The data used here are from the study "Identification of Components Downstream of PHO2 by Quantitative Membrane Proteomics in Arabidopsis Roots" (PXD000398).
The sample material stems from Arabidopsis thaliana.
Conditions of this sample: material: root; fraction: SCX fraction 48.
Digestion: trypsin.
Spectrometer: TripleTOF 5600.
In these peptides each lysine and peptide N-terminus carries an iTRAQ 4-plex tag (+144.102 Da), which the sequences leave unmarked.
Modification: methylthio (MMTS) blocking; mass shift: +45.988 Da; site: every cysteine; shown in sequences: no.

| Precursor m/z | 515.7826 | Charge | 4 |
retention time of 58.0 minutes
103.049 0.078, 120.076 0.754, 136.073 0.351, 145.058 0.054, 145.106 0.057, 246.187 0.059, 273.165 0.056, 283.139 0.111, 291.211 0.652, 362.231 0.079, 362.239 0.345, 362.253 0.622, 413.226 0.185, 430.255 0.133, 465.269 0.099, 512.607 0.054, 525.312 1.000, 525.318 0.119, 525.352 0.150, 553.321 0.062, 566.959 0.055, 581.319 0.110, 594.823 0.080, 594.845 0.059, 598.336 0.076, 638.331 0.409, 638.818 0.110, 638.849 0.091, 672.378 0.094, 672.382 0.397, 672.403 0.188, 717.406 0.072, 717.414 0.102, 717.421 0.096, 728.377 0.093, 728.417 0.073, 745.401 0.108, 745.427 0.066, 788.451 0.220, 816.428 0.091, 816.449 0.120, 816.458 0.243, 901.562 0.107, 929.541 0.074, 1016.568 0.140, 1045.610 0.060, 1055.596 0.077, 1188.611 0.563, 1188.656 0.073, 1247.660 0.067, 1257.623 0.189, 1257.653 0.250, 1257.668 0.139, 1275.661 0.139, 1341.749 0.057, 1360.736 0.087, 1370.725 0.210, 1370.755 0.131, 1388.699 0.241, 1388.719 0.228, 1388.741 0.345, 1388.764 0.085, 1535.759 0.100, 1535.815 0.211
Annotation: Y immonium at 136.073 | y1 at 291.211 | y2 at 362.253 | b2-NH3 at 413.226 | b2 at 430.255 | b7++ at 465.269 | y3 at 525.318 | b4-NH3 at 581.319 | b4 at 598.336 | b11++ at 638.331 | y4 at 672.382 | a5 at 717.421 | b5-NH3 at 728.377 | b5 at 745.401 | a6 at 788.451 | b6 at 816.449 | b7 at 929.541 | b8 at 1016.568 | b9-H2O at 1055.596 | b10 at 1188.611 | a11 at 1247.660 | b11-H2O at 1257.623 | b11 at 1275.661 | a12 at 1360.736 | b12-H2O at 1370.725 | b12 at 1388.719 | b13 at 1535.815
Peptide: ERPAFALSGDSLFYAK (confidence 99%)
Chemical formula: C90[13C]6H146N22[15N]2O26; Monoisotopic mass: 2059.0982 Da; Explained intensity: 50%; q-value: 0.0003